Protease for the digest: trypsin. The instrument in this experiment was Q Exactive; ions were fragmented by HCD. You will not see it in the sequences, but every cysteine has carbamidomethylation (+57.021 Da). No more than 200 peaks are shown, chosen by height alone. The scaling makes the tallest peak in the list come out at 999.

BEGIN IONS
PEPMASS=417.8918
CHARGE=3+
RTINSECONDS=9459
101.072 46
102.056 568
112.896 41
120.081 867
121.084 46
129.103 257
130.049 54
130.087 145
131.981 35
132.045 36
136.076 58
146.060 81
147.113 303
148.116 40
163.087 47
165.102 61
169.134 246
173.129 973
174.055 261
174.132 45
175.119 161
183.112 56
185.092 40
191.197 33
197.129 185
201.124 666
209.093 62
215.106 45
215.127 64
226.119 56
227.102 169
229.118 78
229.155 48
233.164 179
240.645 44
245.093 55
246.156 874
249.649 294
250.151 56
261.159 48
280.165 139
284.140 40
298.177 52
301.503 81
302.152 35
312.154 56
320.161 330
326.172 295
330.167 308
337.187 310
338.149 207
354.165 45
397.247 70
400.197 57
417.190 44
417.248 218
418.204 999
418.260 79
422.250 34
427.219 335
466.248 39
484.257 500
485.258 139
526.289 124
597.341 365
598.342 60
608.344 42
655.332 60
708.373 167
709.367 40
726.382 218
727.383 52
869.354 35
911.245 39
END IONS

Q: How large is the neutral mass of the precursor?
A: With 1.00728 as the proton mass, (m/z − 1.00728) × 3 = 1250.654 Da.

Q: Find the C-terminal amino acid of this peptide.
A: Lysine, i.e. K.

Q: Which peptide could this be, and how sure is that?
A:
- TVEPVELFW[Trp->Kynurenin]K - 0.90

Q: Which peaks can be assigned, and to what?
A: y1 = 147.113; y2 = 337.187; y3 = 484.257; y4 = 597.341; y5 = 726.382; b2 = 201.124; b3 = 330.167; b4 = 427.219; b5 = 526.289; b6 = 655.332; y1-H2O = 129.103; y1-NH3 = 130.087; y2-NH3 = 320.161; y3-H2O = 466.248; y5-H2O = 708.373; b2-H2O = 183.112; b3-H2O = 312.154; a2 = 173.129; int(PV-CO) = 169.134; int(PV) = 197.129; int(EP-H2O) = 209.093; int(EP) = 227.102; int(VE) = 229.118; int(LF-CO) = 233.164; int(LF) = 261.159; int(VEP) = 326.172; int(FW[Trp->Kynurenin]) = 338.149; imm(E) = 102.056; imm(F) = 120.081; imm(F) isotope = 121.084; y1 isotope = 148.116; a2 isotope = 174.132; y3 isotope = 485.258; y4 isotope = 598.342; y5 isotope = 727.383

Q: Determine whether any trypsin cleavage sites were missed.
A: No missed cleavages.

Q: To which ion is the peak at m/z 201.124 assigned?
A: That's b2 at m/z 201.124, in other words the first 2 residues (TV), charge 1+.

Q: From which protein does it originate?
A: Methanethiol oxidase (SELENBP1, A0A8V1ABZ5, Gallus gallus), residues 103 to 112.

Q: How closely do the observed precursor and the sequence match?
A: The error is -0.9 ppm, given a calculated m/z of 417.8922.